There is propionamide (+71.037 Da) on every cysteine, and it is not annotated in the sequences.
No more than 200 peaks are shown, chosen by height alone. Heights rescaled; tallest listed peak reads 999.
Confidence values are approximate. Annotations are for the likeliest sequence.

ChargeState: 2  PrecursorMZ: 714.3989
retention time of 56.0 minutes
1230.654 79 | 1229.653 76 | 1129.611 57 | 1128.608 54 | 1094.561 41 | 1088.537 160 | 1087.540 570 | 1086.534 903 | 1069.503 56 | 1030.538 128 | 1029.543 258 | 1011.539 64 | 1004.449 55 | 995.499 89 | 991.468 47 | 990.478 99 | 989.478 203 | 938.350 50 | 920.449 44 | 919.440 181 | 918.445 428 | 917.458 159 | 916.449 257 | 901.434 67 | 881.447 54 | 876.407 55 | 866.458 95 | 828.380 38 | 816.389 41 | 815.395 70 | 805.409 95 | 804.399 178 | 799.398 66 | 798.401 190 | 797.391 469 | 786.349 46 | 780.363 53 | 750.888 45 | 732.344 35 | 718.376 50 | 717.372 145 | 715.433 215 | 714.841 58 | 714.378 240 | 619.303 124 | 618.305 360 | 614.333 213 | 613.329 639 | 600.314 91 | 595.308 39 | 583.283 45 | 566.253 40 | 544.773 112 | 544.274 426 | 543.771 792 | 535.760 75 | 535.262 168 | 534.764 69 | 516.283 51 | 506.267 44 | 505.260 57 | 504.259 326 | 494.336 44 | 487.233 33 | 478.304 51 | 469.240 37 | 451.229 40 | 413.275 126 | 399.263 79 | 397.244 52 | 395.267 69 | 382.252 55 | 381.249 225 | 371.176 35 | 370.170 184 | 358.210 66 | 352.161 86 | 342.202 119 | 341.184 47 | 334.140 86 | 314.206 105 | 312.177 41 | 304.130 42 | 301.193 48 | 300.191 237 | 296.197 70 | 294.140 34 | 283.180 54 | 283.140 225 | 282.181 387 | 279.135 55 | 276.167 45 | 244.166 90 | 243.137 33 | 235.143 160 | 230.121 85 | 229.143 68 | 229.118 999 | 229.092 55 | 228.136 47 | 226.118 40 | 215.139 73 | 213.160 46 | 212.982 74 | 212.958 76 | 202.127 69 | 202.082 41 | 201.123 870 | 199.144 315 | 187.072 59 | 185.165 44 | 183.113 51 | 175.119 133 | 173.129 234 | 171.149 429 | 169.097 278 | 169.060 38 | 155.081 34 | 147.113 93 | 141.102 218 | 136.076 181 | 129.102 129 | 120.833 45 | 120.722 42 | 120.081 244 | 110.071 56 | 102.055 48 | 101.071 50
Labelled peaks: 147.11 is y1 +K, 244.17 is y2 +P, 358.21 is y3 +N, 516.28 is y5 +GT, 613.33 is y6 +P, 815.40 is y7 +W[+15.9949], 916.45 is y8 +T, 1029.54 is y9 +L, 1128.61 is y10 +V, 1229.65 is y11 +T, 199.14 is b2 +VV, 300.19 is b3 +T, 399.26 is b4 +V, 129.10 is y1-18, 341.18 is y3-17, 797.39 is y7-18, 1011.54 is y9-18, 282.18 is b3-18, 381.25 is b4-18, 494.34 is b5-18, 171.15 is a2, 296.20 is internal TVL-18, 314.21 is internal TVL, 370.17 is internal PGTN, 413.28 is internal VTVL, 301.19 is b3+i, 371.18 is internal PGTN+i, 382.25 is b4-18+i, 614.33 is y6+i, 798.40 is y7-18+i, 799.40 is y7-18+2i, 917.46 is y8+i, 1030.54 is y9+i, 1129.61 is y10+i, 1230.65 is y11+i
Best candidate: VVTVLTW[+15.9949]PGTNPK, fairly confident
PTMs: oxidation on W7
Elemental formula: C66H106N16O19
Matched intensity: 30%
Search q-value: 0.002
Protein's organism: Bos taurus
Measured neutral mass: 1426.783 Da
Residues the ladder does not order: G9-T10

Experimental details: Material from Bos taurus was analysed. Recorded for this sample: strain: German Holstein; material: kidney cortex and medulla; medium: total mixed ration, 15% crude protein. The proteins had been digested by trypsin. Which instrument? Q Exactive HF.